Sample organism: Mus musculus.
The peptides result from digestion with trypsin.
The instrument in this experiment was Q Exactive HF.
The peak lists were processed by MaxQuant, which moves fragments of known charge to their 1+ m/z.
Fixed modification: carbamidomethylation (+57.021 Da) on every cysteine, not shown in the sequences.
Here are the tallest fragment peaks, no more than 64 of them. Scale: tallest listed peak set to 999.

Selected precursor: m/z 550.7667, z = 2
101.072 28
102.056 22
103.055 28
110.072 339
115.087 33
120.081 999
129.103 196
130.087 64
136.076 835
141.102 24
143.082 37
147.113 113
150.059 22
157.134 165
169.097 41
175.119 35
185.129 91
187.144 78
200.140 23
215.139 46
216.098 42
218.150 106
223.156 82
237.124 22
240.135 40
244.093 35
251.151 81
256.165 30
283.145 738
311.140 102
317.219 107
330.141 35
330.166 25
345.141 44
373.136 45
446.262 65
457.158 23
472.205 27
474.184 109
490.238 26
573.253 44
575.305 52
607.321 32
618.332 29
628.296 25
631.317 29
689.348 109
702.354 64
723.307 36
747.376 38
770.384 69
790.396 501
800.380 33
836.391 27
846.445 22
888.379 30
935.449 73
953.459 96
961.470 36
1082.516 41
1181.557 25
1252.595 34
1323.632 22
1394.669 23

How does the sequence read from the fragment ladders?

The 2+ precursor at m/z 550.7667 corresponds to a neutral mass of 1099.519 Da.

y series, C-terminal residue first, counted from water plus a proton (19.018):
y1 147.113: +128.095 = K
y2 218.150: +71.037 = A
y3 317.219: +99.069 = V
y4 446.262: +129.043 = E
y5 575.305: +129.043 = E
y6 689.348: +114.043 = N
y7 790.396: +101.048 = T
y8 953.459: +163.063 = Y
MH+ minus the last y ion: 147.07 = F

The matched sequence, FYTNEEVAK, has a theoretical mass of 1099.519 Da.

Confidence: very high
Fragment assignments: 102.056 -> imm E; 120.081 -> imm F; 129.103 -> y(1)-18; 130.087 -> y(1)-17; 136.076 -> imm Y; 147.113 -> y(1); 200.140 -> y(2)-18; 216.098 -> internal TN; 218.150 -> y(2); 244.093 -> internal NE; 283.145 -> a(2); 311.140 -> b(2); 317.219 -> y(3); 345.141 -> internal TNE; 373.136 -> internal NEE; 446.262 -> y(4); 472.205 -> internal NEEV; 474.184 -> internal TNEE; 575.305 -> y(5); 689.348 -> y(6); 790.396 -> y(7); 935.449 -> y(8)-18; 953.459 -> y(8)